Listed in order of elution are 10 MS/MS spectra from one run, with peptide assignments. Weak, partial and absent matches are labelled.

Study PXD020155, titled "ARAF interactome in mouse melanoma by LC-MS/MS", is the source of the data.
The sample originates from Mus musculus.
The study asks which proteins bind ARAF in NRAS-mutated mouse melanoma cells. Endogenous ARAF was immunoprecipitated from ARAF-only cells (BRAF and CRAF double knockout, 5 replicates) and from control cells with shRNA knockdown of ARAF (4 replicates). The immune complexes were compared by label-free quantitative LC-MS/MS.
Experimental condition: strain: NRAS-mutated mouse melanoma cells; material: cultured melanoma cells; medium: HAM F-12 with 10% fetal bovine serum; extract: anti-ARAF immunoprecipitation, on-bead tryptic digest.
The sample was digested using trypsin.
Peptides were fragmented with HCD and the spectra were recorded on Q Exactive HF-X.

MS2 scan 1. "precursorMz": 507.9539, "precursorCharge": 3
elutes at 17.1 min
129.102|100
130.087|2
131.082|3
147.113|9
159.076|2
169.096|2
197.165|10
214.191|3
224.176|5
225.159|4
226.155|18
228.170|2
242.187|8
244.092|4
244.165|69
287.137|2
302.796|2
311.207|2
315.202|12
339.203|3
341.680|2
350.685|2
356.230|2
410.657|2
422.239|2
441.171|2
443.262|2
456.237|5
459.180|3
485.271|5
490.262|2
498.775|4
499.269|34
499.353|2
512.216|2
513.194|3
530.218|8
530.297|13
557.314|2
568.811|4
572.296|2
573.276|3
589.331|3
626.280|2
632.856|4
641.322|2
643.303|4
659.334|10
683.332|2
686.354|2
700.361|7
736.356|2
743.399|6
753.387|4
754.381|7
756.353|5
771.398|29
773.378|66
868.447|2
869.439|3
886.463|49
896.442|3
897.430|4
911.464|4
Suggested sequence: SAVKPKPQLSHSSR
Confidence: strong, 90%
Labelled peaks:
573.276	y5
287.137	y5(2+)
686.354	y6
911.464	y8
456.237	y8(2+)
568.811	y10(2+)
632.856	y11(2+)
422.239	y11(3+)
159.076	b2
131.082	a2
Probably mixed in: KLNESQAPK/2 at m/z 507.78, with y1 147.113, b2 242.187, y2 244.165, y3 315.202, b3 356.230, y4 443.262, b4 485.271, y6 659.334, b6 700.361, b7 771.398, y7 773.378, b8 868.447, y8 886.463

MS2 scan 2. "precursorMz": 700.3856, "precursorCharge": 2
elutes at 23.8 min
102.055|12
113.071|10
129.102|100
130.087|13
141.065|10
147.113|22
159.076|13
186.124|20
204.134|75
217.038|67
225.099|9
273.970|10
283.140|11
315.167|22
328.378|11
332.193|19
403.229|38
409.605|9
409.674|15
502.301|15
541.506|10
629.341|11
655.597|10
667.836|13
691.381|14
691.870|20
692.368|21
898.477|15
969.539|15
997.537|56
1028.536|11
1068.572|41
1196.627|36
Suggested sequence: AASAAQRELVAQGK
Confidence: strong, 90%
Labelled peaks:
147.113	y1
204.134	y2
332.193	y3
403.229	y4
502.301	y5
629.341	y12(2+)
898.477	b9
997.537	b10
1068.572	b11
1196.627	b12
129.102	y1-H2O
130.087	y1-NH3
186.124	y2-H2O
315.167	y3-NH3
283.140	b4-H2O
969.539	a10
691.381	p-H2O(2+)
691.870	p-NH3(2+)
141.065	AS-H2O internal
159.076	AS internal
102.055	immonium E
692.368	p-NH3(2+) 13C

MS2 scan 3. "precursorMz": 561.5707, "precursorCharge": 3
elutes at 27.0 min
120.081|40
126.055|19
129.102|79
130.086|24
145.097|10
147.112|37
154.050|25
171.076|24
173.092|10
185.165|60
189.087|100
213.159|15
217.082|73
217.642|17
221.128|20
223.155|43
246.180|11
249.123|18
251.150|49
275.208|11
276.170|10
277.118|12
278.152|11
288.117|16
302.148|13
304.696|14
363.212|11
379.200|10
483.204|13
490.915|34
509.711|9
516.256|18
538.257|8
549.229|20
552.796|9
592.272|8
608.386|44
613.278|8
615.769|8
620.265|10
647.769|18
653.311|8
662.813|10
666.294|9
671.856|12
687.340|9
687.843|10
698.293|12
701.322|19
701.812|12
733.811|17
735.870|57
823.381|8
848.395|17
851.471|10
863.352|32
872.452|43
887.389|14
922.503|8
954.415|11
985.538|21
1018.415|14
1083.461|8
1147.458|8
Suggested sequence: SEATFEMSM(ox)HHTMK
Confidence: strong, 95%
Labelled peaks:
147.112	y1
278.152	y2
379.200	y3
516.256	y4
653.311	y5
887.389	y7
1018.415	y8
509.711	y8(2+)
1147.458	y9
647.769	y10(2+)
698.293	y11(2+)
733.811	y12(2+)
217.082	b2
288.117	b3
129.102	y1-H2O
130.086	y1-NH3
823.381	y7-CH4SO
1083.461	y9-CH4SO
615.769	y10-CH4SO(2+)
666.294	y11-CH4SO(2+)
701.812	y12-CH4SO(2+)
189.087	a2
120.081	immonium F
Probably mixed in: HLTDAYFKK/2 at m/z 561.80, with b2 251.150, y2 275.208, b5 538.257, b6 701.322, b7 848.395, y7 872.452

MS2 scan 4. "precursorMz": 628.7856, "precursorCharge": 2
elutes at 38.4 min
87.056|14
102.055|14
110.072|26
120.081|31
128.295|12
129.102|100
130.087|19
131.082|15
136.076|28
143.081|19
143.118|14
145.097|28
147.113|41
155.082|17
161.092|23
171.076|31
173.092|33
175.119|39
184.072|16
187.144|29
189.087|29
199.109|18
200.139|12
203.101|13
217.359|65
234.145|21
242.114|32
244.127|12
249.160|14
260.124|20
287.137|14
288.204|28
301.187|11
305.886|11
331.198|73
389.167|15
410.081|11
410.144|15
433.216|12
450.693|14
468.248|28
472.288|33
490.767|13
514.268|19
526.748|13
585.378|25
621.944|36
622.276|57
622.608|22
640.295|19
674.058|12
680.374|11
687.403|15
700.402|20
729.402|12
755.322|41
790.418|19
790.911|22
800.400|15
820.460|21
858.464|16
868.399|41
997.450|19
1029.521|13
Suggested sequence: TSAEIDGDFSSK
Confidence: very strong, 99%
Labelled peaks:
147.113	y1
234.145	y2
468.248	y4
640.295	y6
755.322	y7
868.399	y8
997.450	y9
189.087	b2
260.124	b3
389.167	b4
129.102	y1-H2O
130.087	y1-NH3
171.076	b2-H2O
242.114	b3-H2O
161.092	a2
102.055	immonium E
120.081	immonium F

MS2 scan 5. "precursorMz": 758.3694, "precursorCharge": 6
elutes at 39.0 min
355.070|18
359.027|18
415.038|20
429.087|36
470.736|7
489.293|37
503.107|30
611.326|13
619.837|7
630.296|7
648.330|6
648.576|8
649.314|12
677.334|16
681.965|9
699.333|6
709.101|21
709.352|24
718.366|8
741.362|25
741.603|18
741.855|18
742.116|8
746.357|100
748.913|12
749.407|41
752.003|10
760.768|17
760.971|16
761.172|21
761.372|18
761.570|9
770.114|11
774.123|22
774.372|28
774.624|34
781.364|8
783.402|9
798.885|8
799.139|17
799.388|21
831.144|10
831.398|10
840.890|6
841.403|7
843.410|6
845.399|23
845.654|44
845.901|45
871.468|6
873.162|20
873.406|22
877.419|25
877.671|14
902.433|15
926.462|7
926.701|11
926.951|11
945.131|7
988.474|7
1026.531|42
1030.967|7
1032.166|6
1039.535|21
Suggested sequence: RPQYSNPPVQGEVMEGADNQGAGEQGRPVRQNMYRGYRPR
Confidence: weak, 60%
Labelled peaks:
783.402	y20(3+)
902.433	y23(3+)
945.131	y25(3+)
746.357	b6
843.410	b7
470.736	b8(2+)
1039.535	b9
677.334	b12(2+)
718.366	a6

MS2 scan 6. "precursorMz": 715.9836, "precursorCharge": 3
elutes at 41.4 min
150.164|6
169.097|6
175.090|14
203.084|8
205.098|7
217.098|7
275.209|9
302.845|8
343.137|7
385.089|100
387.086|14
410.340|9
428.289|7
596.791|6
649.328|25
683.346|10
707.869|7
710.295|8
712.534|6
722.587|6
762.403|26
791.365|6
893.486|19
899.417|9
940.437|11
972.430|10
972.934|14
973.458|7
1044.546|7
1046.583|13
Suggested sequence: AMM(ox)SQSGHEYDPINYMKK
Confidence: strong, 90%
Labelled peaks:
275.209	y2
683.346	y5
893.486	y7
791.365	y13(2+)
972.430	y16(2+)
203.084	b2
940.437	y16-CH4SO(2+)
175.090	a2
710.295	p-NH3(3+)
972.934	y16(2+) 13C

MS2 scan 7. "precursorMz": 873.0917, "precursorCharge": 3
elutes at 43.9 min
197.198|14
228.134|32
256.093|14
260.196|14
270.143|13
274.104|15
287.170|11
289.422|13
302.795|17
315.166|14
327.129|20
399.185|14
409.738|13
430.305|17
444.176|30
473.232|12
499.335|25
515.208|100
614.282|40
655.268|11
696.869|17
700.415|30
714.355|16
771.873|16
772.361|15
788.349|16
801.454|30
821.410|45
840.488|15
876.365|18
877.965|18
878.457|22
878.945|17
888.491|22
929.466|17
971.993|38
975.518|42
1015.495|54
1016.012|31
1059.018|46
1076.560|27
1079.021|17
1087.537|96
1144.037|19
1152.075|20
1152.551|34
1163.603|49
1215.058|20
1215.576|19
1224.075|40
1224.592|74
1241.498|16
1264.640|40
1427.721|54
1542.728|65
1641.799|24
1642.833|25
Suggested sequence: VAGSEGSSSTLVDYTSTSSTGGSPVRK
Confidence: very strong, 99%
Labelled peaks:
499.335	y4
700.415	y7
801.454	y8
888.491	y9
975.518	y10
1076.560	y11
1163.603	y12
1264.640	y13
1427.721	y14
714.355	y14(2+)
1542.728	y15
771.873	y15(2+)
1641.799	y16
821.410	y16(2+)
877.965	y17(2+)
971.993	y19(2+)
1015.495	y20(2+)
1059.018	y21(2+)
1087.537	y22(2+)
1152.075	y23(2+)
1224.075	y25(2+)
228.134	b3
315.166	b4
1079.021	y22-NH3(2+)
1215.058	y25-H2O(2+)
1215.576	y25-NH3(2+)
287.170	a4
256.093	GSE-H2O internal
274.104	GSE internal

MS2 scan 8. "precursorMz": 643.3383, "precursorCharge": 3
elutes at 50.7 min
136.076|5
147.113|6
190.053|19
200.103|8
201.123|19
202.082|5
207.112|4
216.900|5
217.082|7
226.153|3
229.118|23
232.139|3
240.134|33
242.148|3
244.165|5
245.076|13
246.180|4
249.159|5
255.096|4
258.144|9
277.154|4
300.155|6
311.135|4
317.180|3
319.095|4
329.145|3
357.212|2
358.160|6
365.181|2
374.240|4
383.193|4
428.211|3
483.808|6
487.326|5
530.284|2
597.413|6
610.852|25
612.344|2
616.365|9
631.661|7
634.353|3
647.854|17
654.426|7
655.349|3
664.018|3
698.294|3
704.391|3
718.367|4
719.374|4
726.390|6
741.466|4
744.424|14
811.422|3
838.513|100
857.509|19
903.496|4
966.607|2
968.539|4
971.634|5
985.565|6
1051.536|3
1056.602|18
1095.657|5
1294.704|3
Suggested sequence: DEIYIPLQDEDPKKPK
Confidence: strong, 90%
Labelled peaks:
147.113	y1
244.165	y2
597.413	y5
1294.704	y11
647.854	y11(2+)
704.391	y12(2+)
245.076	b2
358.160	b3
226.153	y2-H2O
217.082	a2
136.076	immonium Y

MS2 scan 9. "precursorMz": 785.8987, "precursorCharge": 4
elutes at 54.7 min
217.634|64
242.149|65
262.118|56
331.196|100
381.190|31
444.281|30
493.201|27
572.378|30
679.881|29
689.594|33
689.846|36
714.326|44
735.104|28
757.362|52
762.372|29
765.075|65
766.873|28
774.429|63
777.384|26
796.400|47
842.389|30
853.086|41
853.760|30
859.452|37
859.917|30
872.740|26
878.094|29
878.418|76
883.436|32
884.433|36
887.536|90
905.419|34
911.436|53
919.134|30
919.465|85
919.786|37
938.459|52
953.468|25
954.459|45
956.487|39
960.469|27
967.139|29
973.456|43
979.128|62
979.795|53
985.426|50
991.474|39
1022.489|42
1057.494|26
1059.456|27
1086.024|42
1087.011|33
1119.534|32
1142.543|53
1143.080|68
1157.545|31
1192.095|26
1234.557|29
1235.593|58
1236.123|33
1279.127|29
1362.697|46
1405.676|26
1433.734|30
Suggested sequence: GIASGPTSSVLGAHTENQASSDSVLSDKLPSK
Confidence: strong, 90%
Labelled peaks:
331.196	y3
444.281	y4
572.378	y5
774.429	y7
1362.697	y13
1433.734	y14
953.468	y18(2+)
1057.494	y20(2+)
1086.024	y21(2+)
1192.095	y23(2+)
1235.593	y24(2+)
1279.127	y25(2+)
853.086	y25(3+)
919.134	y27(3+)
967.139	y29(3+)
242.149	b3
1405.676	b29(2+)
919.465	y27(3+) 13C

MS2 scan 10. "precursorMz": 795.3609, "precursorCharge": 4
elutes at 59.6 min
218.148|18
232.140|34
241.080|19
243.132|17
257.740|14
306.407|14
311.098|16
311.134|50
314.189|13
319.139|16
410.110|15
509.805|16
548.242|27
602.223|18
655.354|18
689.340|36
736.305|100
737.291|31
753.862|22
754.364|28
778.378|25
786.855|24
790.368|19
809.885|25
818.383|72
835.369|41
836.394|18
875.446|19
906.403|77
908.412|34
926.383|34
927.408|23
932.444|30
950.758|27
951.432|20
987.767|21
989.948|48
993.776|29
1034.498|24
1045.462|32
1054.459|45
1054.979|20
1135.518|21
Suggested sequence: EAQEDRSQQQDDIEELETKAVGMSNDGR
Confidence: strong, 90%
Labelled peaks:
232.140	y2
548.242	y5
736.305	y7
835.369	y8
906.403	y9
1034.498	y10
689.340	y13(2+)
753.862	y14(2+)
818.383	y15(2+)
932.444	y17(2+)
989.948	y18(2+)
950.758	y25(3+)
1045.462	y19-NH3(2+)
311.134	b3-H2O
926.383	b8-H2O
1054.459	b9-H2O
243.132	IE internal
754.364	y14(2+) 13C